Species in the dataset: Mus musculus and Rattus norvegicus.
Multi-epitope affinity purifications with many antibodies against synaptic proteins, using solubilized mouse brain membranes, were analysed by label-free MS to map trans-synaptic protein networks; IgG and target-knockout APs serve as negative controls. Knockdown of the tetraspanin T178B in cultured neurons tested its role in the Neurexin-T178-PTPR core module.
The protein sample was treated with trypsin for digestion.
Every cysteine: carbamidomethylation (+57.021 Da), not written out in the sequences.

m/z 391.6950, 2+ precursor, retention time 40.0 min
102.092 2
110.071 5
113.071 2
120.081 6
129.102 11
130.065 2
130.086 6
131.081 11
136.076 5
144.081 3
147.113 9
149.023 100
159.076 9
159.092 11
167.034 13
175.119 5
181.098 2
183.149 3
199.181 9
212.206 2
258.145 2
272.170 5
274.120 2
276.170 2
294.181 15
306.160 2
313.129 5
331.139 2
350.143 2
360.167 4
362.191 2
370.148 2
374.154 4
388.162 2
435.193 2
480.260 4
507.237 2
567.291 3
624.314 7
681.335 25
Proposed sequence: TGGSWFK, 0.99
PTMs: none | Chemical formula: C37H51N9O10 | Calculated mass: 781.3759 Da | Bond coverage: 6 of 6 | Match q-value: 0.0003 | Neutral mass: 781.375 Da | Order not shown by the fragments: none
Assignments: immonium F = 120.081, y1-H2O = 129.102, y1-NH3 = 130.086, a2 = 131.081, y1 = 147.113, b2 = 159.076, immonium W = 159.092, y2-H2O = 276.170, y2 = 294.181, int(GSW-H2O) = 313.129, int(GSW) = 331.139, int(GGSW) = 388.162, y3 = 480.260, y4 = 567.291, y5 = 624.314, y6 = 681.335